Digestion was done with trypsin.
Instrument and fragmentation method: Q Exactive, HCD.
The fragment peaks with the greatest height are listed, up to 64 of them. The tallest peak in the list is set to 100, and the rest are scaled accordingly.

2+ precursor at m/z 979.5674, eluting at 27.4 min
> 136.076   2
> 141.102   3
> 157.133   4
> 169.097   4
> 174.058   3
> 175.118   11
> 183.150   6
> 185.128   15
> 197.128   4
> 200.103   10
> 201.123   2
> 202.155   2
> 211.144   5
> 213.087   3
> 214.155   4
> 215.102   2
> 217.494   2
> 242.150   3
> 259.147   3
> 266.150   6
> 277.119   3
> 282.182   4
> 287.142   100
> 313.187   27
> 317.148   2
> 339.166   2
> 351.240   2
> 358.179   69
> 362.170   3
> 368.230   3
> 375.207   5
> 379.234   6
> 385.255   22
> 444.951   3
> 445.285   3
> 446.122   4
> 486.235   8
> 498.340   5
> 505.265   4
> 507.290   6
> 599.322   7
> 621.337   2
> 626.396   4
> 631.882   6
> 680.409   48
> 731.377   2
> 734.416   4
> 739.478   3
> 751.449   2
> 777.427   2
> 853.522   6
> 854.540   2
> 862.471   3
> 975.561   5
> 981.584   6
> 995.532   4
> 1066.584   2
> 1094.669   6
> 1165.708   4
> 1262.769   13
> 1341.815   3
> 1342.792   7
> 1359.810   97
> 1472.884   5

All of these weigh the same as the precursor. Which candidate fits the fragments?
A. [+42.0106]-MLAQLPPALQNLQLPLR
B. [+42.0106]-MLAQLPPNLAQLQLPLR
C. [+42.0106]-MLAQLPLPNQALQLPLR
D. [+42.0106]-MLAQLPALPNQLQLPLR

A, [+42.0106]-MLAQLPPALQNLQLPLR.

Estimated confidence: very strong
Fragment matches: b2 at 287.142; y12 at 1359.810; b3 at 358.179; y12^2 at 680.409; internal LAQ at 313.187; y3 at 385.255; internal LA at 185.128; y11 at 1262.769; y1 at 175.118; internal AQ at 200.103; b4 at 486.235; b5 at 599.322; y12-NH3 at 1342.792; internal LP-CO at 183.150; y11^2 at 631.882; internal LPPA at 379.234; internal PPA at 266.150; y7 at 853.522; y9 at 1094.669; y8 at 981.584; internal PPALQ at 507.290; y13 at 1472.884; internal LP at 211.144; y4 at 498.340; internal LA-CO at 157.133; y5 at 626.396; y10 at 1165.708; internal QL-CO at 214.155; internal PA at 169.097; internal PAL at 282.182; y3-NH3 at 368.230; b1 at 174.058; internal QL at 242.150; a2 at 259.147; internal PA-CO at 141.102; y6 at 739.478; internal PPALQN at 621.337